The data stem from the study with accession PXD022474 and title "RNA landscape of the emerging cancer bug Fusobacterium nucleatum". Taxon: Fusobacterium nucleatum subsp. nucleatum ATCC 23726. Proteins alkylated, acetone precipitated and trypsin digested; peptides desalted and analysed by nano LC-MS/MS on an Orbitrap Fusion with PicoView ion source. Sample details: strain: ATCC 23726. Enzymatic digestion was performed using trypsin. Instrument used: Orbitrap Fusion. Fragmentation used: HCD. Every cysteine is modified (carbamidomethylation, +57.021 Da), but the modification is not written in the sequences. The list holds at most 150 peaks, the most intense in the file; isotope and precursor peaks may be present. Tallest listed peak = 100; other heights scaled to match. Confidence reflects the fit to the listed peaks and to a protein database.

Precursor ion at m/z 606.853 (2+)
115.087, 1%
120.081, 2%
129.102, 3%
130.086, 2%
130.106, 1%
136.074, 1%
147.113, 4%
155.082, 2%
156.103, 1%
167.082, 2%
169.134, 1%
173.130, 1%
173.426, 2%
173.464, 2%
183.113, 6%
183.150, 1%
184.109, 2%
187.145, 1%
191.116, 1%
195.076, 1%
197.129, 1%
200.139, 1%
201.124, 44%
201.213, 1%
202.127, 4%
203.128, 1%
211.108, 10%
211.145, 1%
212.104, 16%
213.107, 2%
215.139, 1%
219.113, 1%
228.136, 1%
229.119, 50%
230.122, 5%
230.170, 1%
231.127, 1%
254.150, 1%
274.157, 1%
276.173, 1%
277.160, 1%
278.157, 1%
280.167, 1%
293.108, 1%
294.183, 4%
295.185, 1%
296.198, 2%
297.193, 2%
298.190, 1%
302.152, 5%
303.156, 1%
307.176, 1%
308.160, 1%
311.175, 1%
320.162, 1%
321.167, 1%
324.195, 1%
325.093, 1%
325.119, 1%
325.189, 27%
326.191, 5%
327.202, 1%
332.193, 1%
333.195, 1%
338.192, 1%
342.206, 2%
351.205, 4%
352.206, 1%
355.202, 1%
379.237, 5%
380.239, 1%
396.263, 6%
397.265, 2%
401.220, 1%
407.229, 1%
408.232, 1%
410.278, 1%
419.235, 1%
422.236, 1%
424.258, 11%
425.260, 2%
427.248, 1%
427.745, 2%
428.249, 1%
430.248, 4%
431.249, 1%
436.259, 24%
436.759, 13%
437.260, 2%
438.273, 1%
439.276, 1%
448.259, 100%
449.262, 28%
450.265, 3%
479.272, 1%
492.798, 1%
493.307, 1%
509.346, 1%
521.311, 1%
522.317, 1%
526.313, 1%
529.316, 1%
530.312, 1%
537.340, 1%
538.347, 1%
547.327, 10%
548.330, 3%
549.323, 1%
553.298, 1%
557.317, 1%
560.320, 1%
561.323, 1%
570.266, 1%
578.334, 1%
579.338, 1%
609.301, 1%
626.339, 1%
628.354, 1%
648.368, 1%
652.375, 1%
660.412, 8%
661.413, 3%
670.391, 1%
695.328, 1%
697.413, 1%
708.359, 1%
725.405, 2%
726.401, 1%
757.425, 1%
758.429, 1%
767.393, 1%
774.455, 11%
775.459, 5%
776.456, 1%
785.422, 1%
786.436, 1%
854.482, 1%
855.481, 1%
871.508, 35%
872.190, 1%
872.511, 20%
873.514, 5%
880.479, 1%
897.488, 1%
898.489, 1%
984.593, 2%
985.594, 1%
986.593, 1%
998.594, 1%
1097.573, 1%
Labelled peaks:
- y1 +K, 147.113
- y2 +F, 294.183
- y3 +G, 351.205
- y4 +P, 448.259
- y5 +V, 547.327
- y6 +L, 660.412
- y7 +N, 774.455
- y8 +P, 871.508
- y8++, 436.259
- y9 +I, 984.593
- y9++, 492.798
- b2 +EV, 229.119
- b3 +I, 342.206
- b5 +PN, 553.298
- y1-H2O, 129.102
- y1-NH3, 130.086
- y2-H2O, 276.173
- y2-NH3, 277.160
- y3-H2O, 333.195
- y4-H2O, 430.248
- y7-NH3, 757.425
- y8-NH3, 854.482
- y8-NH3++, 427.745
- b2-H2O, 211.108
- b3-H2O, 324.195
- b6-H2O, 648.368
- a2, 201.124
- int(PG), 155.082
- int(VP-CO), 169.134
- int(IP-CO), 183.150
- int(PN-CO), 184.109
- int(VP), 197.129
- int(NL-CO), 200.139
- int(IP), 211.145
- int(PN), 212.104
- int(NL), 228.136
- int(VPG), 254.150
- int(PGF), 302.152
- int(IPN), 325.189
- int(VPGF), 401.220
- int(VIPN), 424.258
- int(IPNL), 438.273
- int(PNLVP), 521.311
- int(PNLVPG), 578.334
- imm F, 120.081
- y1-H2O isotope, 130.106
- a2 isotope, 202.127
- a2 2nd isotope, 203.128
- int(PN) isotope, 213.107
- b2 isotope, 230.122
- b2 2nd isotope, 231.127
- y2 isotope, 295.185
- int(PGF) isotope, 303.156
- int(IPN) isotope, 326.191
- y3 isotope, 352.206
- int(VIPN) isotope, 425.260
- y8-NH3++ isotope, 428.249
- y4-H2O isotope, 431.249
- y8++ isotope, 436.759
- y8++ 2nd isotope, 437.260
- int(IPNL) isotope, 439.276
- y4 isotope, 449.262
- y4 2nd isotope, 450.265
- int(PNLVP) isotope, 522.317
- y5 isotope, 548.330
- int(PNLVPG) isotope, 579.338
- y6 isotope, 661.413
- y7-NH3 isotope, 758.429
- y7 isotope, 775.459
- y7 2nd isotope, 776.456
- y8-NH3 isotope, 855.481
- y8 isotope, 872.511
- y8 2nd isotope, 873.514
- y9 isotope, 985.594
- y9 2nd isotope, 986.593
Peptide candidates:
#1 EVIPNLVPGFK (very strong, 99%)
Molecular formula: C58H93N13O15
Share of listed intensity explained: 88%
Backbone bonds with an ion: 9 of 10
Source protein: Efflux transporter, RND family, MFP subunit (HMPREF0397_1343, D5RDQ8)
Position in protein: 264-274
Taxon: Fusobacterium nucleatum
Precursor neutral mass: 1211.691 Da
Order not shown by the fragments: E1-V2